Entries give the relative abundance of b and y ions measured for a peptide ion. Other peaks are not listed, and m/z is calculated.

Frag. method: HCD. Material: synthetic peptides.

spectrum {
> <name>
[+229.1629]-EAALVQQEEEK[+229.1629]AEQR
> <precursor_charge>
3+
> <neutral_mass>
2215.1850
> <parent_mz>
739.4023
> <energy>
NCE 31
175.119; 72 "y1",
303.178; 57 "y2",
359.213; 30 "b1",
430.250; 20 "b2",
430.761; 39 "y5(2+)",
432.220; 11 "y3",
495.283; 35 "y6(2+)",
501.287; 26 "b3",
503.257; 7 "y4",
559.804; 35 "y7(2+)",
614.371; 57 "b4",
713.440; 57 "b5",
752.384; 22 "y10(2+)",
801.918; 26 "y11(2+)",
841.498; 11 "b6",
857.475; 37 "b11(2+)",
858.460; 28 "y12(2+)",
892.993; 24 "b12(2+)",
893.978; 35 "y13(2+)",
929.497; 70 "y14(2+)",
957.515; 100 "b13(2+)",
1021.544; 59 "b14(2+)",
1356.684; 9 "b10"
}

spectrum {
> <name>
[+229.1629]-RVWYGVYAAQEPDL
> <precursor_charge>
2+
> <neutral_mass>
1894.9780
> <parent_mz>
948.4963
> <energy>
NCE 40
132.102; 5 "y1",
247.129; 33 "y2",
344.182; 68 "y3",
386.271; 37 "b1",
485.340; 9 "b2",
577.321; 100 "b7(2+)",
612.840; 86 "b8(2+)",
648.359; 21 "b9(2+)",
671.419; 7 "b3",
712.388; 12 "b10(2+)",
834.482; 8 "b4",
891.504; 28 "b5",
990.572; 37 "b6",
1153.636; 21 "b7",
1224.673; 18 "b8",
1295.710; 21 "b9",
1423.768; 7 "b10",
1552.811; 5 "b11"
}

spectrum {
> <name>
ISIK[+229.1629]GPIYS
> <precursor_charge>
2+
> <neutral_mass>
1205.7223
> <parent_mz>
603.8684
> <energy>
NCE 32
201.123; 21 "b2",
269.113; 58 "y2",
413.273; 29 "b6(2+)",
469.815; 13 "b7(2+)",
479.250; 13 "y4",
536.271; 10 "y5",
547.326; 5 "y8(2+)",
551.347; 6 "b8(2+)",
671.465; 100 "b4",
728.487; 65 "b5",
825.540; 50 "b6",
893.529; 60 "y6",
938.624; 64 "b7",
1006.613; 19 "y7",
1093.646; 16 "y8"
}

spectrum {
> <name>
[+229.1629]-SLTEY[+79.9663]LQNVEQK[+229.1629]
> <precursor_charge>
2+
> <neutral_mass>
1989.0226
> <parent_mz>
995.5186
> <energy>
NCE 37
317.202; 100 "b1",
376.276; 100 "y1",
430.286; 80 "b2",
504.334; 94 "y2",
531.334; 51 "b3",
633.377; 86 "y3",
660.377; 85 "b4",
732.445; 41 "y4",
846.488; 49 "y5",
903.406; 49 "b5",
974.547; 30 "y6",
1016.490; 27 "b6",
1087.631; 23 "y7",
1144.549; 21 "b7",
1258.592; 23 "b8",
1330.661; 11 "y8",
1357.660; 12 "b9",
1459.703; 4 "y9",
1486.703; 9 "b10",
1560.751; 6 "y10",
1614.761; 4 "b11"
}

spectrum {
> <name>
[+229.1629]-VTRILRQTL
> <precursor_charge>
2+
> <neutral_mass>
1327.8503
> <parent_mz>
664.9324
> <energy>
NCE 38
132.102; 12 "y1",
233.150; 12 "y2",
329.239; 33 "b1",
406.781; 3 "b5(2+)",
430.286; 9 "b2",
450.293; 3 "y7(2+)",
484.832; 100 "b6(2+)",
500.817; 5 "y8(2+)",
517.309; 13 "y4",
548.861; 22 "b7(2+)",
586.387; 86 "b3",
599.385; 55 "b8(2+)",
630.393; 18 "y5",
699.471; 5 "b4",
743.477; 24 "y6",
812.556; 10 "b5",
968.657; 5 "b6",
1000.626; 10 "y8"
}

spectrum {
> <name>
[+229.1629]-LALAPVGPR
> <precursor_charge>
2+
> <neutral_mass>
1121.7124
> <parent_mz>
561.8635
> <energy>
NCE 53
175.119; 22 "y1",
272.172; 12 "y2",
329.193; 13 "y3",
343.254; 63 "b1",
414.291; 100 "b2",
428.262; 3 "y4",
525.314; 10 "y5",
527.375; 62 "b3",
596.352; 4 "y6",
598.413; 35 "b4",
709.436; 2 "y7",
780.473; 4 "y8"
}

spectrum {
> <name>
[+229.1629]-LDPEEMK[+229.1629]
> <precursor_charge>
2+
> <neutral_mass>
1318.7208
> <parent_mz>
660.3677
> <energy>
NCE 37
343.254; 18 "b1",
376.276; 20 "y1",
458.281; 100 "b2",
507.316; 14 "y2",
555.334; 1 "b3",
636.359; 11 "y3",
684.377; 5 "b4",
765.401; 4 "y4",
813.419; 8 "b5",
862.454; 69 "y5",
944.460; 3 "b6",
977.481; 8 "y6"
}

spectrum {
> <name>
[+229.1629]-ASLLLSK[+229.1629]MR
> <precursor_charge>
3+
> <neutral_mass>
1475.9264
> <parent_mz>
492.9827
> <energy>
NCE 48
175.119; 71 "y1",
301.207; 36 "b1",
306.159; 11 "y2",
332.212; 1 "y3(2+)",
375.728; 3 "y4(2+)",
388.239; 100 "b2",
432.270; 3 "y5(2+)",
488.812; 3 "y6(2+)",
501.323; 88 "b3",
545.354; 2 "y7(2+)",
588.870; 6 "y8(2+)",
614.407; 41 "b4",
663.417; 2 "y3",
727.492; 11 "b5",
750.449; 8 "y4",
814.524; 4 "b6",
863.533; 8 "y5",
976.617; 5 "y6",
1089.702; 2 "y7",
1176.734; 2 "y8"
}

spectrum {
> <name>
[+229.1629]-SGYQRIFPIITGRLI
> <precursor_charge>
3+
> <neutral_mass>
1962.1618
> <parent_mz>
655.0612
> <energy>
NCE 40
132.102; 9 "y1",
245.186; 13 "y2",
317.202; 9 "b1",
374.224; 21 "b2",
401.287; 5 "y3",
411.227; 85 "b5(2+)",
441.792; 5 "y8(2+)",
458.309; 10 "y4",
467.769; 15 "b6(2+)",
537.287; 62 "b3",
541.303; 36 "b7(2+)",
559.356; 32 "y5",
589.830; 24 "b8(2+)",
646.372; 88 "b9(2+)",
665.346; 30 "b4",
672.440; 40 "y6",
702.914; 46 "b10(2+)",
753.438; 16 "b11(2+)",
781.948; 21 "b12(2+)",
785.524; 16 "y7",
823.991; 13 "y14(2+)",
882.577; 100 "y8",
916.541; 6 "b14(2+)",
1029.646; 38 "y9",
1142.730; 16 "y10"
}

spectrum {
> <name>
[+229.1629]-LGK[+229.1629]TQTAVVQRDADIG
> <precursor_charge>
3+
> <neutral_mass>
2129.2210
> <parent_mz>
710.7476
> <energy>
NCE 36
189.123; 10 "y2",
343.254; 34 "b1",
379.270; 17 "b3(2+)",
400.276; 10 "b2",
429.794; 17 "b4(2+)",
493.824; 52 "b5(2+)",
544.347; 34 "b6(2+)",
579.866; 86 "b7(2+)",
629.400; 97 "b8(2+)",
646.315; 7 "y6",
678.934; 100 "b9(2+)",
742.964; 17 "b10(2+)",
774.374; 10 "y7",
873.442; 24 "y8",
894.494; 72 "y15(2+)",
971.560; 7 "b14(2+)",
972.511; 17 "y9",
1043.548; 17 "y10",
1144.596; 14 "y11",
1272.654; 3 "y12",
1373.702; 10 "y13"
}

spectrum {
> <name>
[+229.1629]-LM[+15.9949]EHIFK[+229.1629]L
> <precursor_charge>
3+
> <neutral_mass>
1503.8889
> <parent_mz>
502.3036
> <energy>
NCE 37
132.102; 2 "y1",
343.254; 9 "b1",
378.699; 40 "b4(2+)",
435.241; 5 "b5(2+)",
443.789; 3 "y5(2+)",
489.360; 42 "y2",
490.290; 9 "b2",
508.775; 1 "b6(2+)",
619.332; 24 "b3",
636.428; 100 "y3",
749.512; 25 "y4",
756.391; 13 "b4"
}

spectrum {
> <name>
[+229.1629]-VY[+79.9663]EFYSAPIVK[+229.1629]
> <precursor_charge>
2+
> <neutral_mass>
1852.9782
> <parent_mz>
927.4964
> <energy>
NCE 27
329.239; 32 "b1",
376.276; 94 "y1",
475.344; 38 "y2",
572.268; 11 "b2",
588.428; 3 "y3",
685.481; 100 "y4",
701.311; 21 "b3",
756.518; 23 "y5",
843.550; 32 "y6",
848.379; 25 "b4",
1006.613; 21 "y7",
1011.443; 25 "b5",
1098.475; 6 "b6",
1153.682; 8 "y8",
1169.512; 27 "b7",
1282.724; 3 "y9",
1379.649; 11 "b9",
1478.717; 16 "b10",
1525.754; 6 "y10"
}